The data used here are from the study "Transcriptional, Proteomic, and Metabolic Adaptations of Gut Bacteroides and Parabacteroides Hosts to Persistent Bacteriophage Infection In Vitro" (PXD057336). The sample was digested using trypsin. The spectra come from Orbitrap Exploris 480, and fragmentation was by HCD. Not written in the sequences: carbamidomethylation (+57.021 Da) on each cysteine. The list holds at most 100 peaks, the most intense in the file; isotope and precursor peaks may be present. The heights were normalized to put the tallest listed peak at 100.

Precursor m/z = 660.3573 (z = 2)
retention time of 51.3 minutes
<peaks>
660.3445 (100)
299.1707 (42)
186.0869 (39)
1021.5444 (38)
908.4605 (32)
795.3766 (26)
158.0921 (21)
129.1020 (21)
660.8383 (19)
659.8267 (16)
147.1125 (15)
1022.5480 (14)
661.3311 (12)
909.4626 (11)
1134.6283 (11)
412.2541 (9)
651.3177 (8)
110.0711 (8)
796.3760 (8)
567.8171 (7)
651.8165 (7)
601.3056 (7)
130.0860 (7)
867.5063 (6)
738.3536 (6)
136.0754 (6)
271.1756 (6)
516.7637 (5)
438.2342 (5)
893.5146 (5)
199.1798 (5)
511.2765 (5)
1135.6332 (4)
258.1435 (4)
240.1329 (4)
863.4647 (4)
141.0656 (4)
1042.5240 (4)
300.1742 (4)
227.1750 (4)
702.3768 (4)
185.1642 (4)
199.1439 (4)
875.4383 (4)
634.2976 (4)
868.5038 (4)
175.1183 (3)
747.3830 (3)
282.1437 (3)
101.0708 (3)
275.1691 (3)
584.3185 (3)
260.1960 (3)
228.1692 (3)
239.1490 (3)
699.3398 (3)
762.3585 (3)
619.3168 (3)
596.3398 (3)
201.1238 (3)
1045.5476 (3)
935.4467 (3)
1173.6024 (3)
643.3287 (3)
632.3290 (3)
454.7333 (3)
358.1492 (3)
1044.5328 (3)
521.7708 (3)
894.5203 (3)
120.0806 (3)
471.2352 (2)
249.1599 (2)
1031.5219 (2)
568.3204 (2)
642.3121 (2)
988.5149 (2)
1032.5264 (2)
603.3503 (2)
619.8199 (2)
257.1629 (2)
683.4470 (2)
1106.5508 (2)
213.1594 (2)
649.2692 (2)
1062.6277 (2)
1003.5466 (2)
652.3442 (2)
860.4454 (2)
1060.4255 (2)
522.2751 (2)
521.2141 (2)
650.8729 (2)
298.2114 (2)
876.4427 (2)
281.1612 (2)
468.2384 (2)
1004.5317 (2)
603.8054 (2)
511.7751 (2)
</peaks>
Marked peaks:
299.1707	b3
186.0869	b2
1021.5444	y8
908.4605	y7
795.3766	y6
158.0921	a2
129.1020	y1-18
147.1125	y1
1022.5480	y8+i
909.4626	y7+i
1134.6283	y9
412.2541	b4
110.0711	imm(H)
796.3760	y6+i
567.8171	y9(2+)
130.0860	y1-17
738.3536	y5
136.0754	imm(Y)
271.1756	a3
438.2342	y3
199.1798	internal-II-28
511.2765	y8(2+)
1135.6332	y9+i
258.1435	y2-17
300.1742	b3+i
227.1750	internal-II
282.1437	b3-17
101.0708	imm(Q)
275.1691	y2
1045.5476	b9
1173.6024	b10
454.7333	y7(2+)
358.1492	internal-GHY
471.2352	internal-LGHY
568.3204	y9(2+)+i
521.2141	internal-GHYY
298.2114	internal-AII
281.1612	b3-18
511.7751	y8(2+)+i
Leading candidate: NAIILGHYYQK - 99%
Modified residues: none
Chemical formula: C62H94N16O16
Monoisotopic mass: 1318.7034 Da
Error: -2.5 ppm
Cleavages seen: 8 of 10